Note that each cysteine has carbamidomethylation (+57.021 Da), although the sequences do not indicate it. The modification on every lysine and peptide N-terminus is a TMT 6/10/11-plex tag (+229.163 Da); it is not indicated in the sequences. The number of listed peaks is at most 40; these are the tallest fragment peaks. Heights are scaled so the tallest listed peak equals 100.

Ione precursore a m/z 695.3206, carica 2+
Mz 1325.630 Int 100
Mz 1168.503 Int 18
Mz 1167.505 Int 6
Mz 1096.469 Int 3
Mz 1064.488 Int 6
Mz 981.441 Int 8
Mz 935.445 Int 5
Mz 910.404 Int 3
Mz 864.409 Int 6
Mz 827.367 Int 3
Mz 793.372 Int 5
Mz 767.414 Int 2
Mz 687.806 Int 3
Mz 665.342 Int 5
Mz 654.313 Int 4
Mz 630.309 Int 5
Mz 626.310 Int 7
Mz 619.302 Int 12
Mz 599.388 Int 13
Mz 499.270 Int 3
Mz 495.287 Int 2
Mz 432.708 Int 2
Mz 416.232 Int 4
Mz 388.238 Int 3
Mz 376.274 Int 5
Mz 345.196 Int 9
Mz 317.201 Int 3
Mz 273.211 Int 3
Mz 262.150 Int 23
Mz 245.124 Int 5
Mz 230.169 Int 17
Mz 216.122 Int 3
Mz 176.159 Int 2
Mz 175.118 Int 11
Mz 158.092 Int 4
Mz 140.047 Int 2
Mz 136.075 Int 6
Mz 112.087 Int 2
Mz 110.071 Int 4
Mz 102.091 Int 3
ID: DAM(+15.99)MYAAESR
Confidence: high
Alternatives: none found
Molecular formula: C54[13C]4H93N14[15N]O20S2 | Precursor error: -0.1 ppm | Matched intensity: 40% | Cleavages seen: 5 of 9 | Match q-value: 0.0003 | Protein match: Clathrin heavy chain (NEMVEDRAFT_v1g163153, A7RVC0) | Organism: Nematostella vectensis
Fragment ions:
112.087: R-NH3 immonium
136.075: Y immonium
158.092: y1-NH3+
175.118: y1+
230.169: cleaved tag
245.124: y2-NH3+
262.150: y2+
317.201: a1+
345.196: b1+
388.238: a2+
416.232: b2+
499.270: b3-CH4SO+
630.309: b4-CH4SO+
793.372: b5-CH4SO+
827.367: y7+
864.409: b6-CH4SO+
910.404: b6-H2O+
935.445: b7-CH4SO+
981.441: b7-H2O+
1064.488: b8-CH4SO+

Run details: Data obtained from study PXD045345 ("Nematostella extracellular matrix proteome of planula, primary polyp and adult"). Sample from Nematostella vectensis. Sample conditions: material: decellularized mesoglea (extracellular matrix). Peptides were produced with trypsin as the protease. Instrument of acquisition: Q Exactive.